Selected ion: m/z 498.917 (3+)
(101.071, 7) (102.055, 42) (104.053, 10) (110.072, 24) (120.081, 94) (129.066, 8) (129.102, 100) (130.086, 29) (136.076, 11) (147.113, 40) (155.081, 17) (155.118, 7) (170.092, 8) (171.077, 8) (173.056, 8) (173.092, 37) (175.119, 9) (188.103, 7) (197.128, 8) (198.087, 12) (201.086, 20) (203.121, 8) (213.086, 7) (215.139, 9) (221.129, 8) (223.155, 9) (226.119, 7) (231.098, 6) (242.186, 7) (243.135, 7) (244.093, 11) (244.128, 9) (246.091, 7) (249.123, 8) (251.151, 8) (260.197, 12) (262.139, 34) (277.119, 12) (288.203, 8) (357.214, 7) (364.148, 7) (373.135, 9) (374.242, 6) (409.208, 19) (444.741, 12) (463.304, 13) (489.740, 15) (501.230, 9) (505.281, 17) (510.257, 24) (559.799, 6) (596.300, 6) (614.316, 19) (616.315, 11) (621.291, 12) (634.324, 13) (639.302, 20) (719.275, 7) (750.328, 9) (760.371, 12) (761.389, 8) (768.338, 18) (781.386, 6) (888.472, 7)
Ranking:
1) LKDGAELEETFDK (near certain, 99%)
PTMs: none
Molecular formula: C65H103N15O25
Monoisotopic mass: 1493.7250 Da
Intensity explained: 53%
Bonds covered: 9 of 12
Source protein: C3/C5 convertase (LOC106602980, A0A1S3RH23)
Organism: Salmo salar
Ion assignments:
(101.071, 7)(?) (102.055, 42)(imm. E) (104.053, 10)(?) (110.072, 24)(?) (120.081, 94)(imm. F) (129.066, 8)(?) (129.102, 100)(y(1)-H2O+) (130.086, 29)(y(1)-NH3+) (136.076, 11)(?) (147.113, 40)(y(1)+) (155.081, 17)(?) (155.118, 7)(?) (170.092, 8)(?) (171.077, 8)(?) (173.056, 8)(?) (173.092, 37)(?) (175.119, 9)(?) (188.103, 7)(?) (197.128, 8)(?) (198.087, 12)(?) (201.086, 20)(?) (203.121, 8)(?) (213.086, 7)(?) (215.139, 9)(?) (221.129, 8)(?) (223.155, 9)(?) (226.119, 7)(?) (231.098, 6)(?) (242.186, 7)(b(2)+) (243.135, 7)(?) (244.093, 11)(int. DGA) (244.128, 9)(y(2)-H2O+) (246.091, 7)(?) (249.123, 8)(?) (251.151, 8)(?) (260.197, 12)(?) (262.139, 34)(y(2)+) (277.119, 12)(?) (288.203, 8)(?) (357.214, 7)(b(3)+) (364.148, 7)(int. TFD) (373.135, 9)(int. DGAE) (374.242, 6)(?) (409.208, 19)(y(3)+) (444.741, 12)(?) (463.304, 13)(?) (489.740, 15)(?) (501.230, 9)(?) (505.281, 17)(?) (510.257, 24)(y(4)+) (559.799, 6)(?) (596.300, 6)(b(6)-H2O+) (614.316, 19)(b(6)+) (616.315, 11)(?) (621.291, 12)(y(5)-H2O+) (634.324, 13)(?) (639.302, 20)(y(5)+) (719.275, 7)(?) (750.328, 9)(y(6)-H2O+) (760.371, 12)(?) (761.389, 8)(?) (768.338, 18)(y(6)+) (781.386, 6)(?) (888.472, 7)(?)

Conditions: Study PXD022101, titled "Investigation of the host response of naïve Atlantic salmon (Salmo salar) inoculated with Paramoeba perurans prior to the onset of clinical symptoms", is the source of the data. Biological source: Salmo salar. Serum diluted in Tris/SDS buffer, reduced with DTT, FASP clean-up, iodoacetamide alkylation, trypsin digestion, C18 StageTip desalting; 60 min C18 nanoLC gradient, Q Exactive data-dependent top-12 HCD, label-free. The sample: material: blood serum. Peptides were generated by digestion with trypsin. Spectra were acquired by HCD fragmentation; the instrument was Q Exactive.